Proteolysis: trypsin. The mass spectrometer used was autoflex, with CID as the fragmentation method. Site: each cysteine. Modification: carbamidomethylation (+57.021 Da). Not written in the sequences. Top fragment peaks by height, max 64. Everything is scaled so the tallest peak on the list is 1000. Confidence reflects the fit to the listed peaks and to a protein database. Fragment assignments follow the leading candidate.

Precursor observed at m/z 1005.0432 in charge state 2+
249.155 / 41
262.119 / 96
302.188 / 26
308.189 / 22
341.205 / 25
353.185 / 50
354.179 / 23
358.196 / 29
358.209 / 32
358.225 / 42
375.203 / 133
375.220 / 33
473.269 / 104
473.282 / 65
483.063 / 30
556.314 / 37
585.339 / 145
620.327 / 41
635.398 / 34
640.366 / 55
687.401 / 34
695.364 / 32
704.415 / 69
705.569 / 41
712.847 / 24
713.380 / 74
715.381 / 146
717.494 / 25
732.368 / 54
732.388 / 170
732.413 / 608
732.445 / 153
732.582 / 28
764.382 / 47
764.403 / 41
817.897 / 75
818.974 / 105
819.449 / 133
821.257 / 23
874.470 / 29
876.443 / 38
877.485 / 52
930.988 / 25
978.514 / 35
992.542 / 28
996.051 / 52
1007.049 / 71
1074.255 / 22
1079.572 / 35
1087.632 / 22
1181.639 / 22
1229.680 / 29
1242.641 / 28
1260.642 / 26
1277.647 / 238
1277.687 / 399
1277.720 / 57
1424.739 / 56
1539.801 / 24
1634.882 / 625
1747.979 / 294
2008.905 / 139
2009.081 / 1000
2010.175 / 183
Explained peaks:
* 473.269 = y4
* 764.403 = y7
* 877.485 = y8
* 978.514 = y9
* 1079.572 = y10
* 1277.687 = y12
* 1424.739 = y13
* 1634.882 = y15
* 1747.979 = y16
* 874.470 = y16 2+
* 262.119 = b2
* 375.203 = b3
* 585.339 = b5
* 732.413 = b6
* 358.209 = y3-H2O
* 1260.642 = y12-NH3
* 715.381 = b6-NH3
* 704.415 = a6
* 996.051 = precursor-H2O 2+
* 2009.081 = precursor
* 556.314 = PLFPT internal
Best candidate: FNLPLFPTTTIGSFPQTK
P(correct): 99%
PTMs: none
Chemical formula: C96H145N21O26
Mass error: +2.4 ppm
Intensity explained: 62%
Backbone bonds with an ion: 9 of 17
Residues whose order the peaks leave open: F1-N2, P4-L5, P7-T8, G12-F14, P15-K18